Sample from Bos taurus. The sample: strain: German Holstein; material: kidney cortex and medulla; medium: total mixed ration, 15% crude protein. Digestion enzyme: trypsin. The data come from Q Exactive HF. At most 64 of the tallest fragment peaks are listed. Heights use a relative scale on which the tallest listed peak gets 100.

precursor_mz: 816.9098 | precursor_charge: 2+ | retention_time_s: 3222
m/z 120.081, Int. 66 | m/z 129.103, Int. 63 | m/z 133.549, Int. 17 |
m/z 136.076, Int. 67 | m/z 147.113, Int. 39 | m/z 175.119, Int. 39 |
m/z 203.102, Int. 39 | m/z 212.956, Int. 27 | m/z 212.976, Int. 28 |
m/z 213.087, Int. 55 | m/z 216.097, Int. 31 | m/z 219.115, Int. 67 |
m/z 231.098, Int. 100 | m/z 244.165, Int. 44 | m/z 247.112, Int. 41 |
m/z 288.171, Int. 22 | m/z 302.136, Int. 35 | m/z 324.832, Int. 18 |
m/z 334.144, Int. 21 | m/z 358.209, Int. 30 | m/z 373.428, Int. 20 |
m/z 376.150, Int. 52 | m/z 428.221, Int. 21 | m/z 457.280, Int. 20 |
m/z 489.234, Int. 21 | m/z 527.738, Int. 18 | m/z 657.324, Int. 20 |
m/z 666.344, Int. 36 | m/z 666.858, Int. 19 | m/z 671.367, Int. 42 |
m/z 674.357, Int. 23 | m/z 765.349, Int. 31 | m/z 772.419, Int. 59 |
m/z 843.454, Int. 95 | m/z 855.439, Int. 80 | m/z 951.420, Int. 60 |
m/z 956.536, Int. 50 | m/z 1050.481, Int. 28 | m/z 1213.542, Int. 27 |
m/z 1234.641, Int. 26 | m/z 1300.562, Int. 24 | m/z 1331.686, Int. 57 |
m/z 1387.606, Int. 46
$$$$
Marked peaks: 231.098 b2, 843.454 y8, 136.076 imm(Y), 129.103 y1-H2O, 772.419 y7, 1331.686 y12, 213.087 b2-H2O, 376.150 internal-PDY, 956.536 y9, 244.165 y2, 671.367 y6, 147.113 y1, 203.102 a2, 666.344 y12++, 302.136 b3, 358.209 y3, 1234.641 y11, 489.234 internal-PDYL, 457.280 y4
Shortlist:
1. TEAPDYLATVDVNPK (confidence 99%)
Modified residues: none
Chemical formula: C72H113N17O26
Theoretical neutral mass: 1631.8043 Da
Peptide ends: one end was not made by the enzyme
Order not shown by the fragments: T1-E2, D5-Y6, V10-D11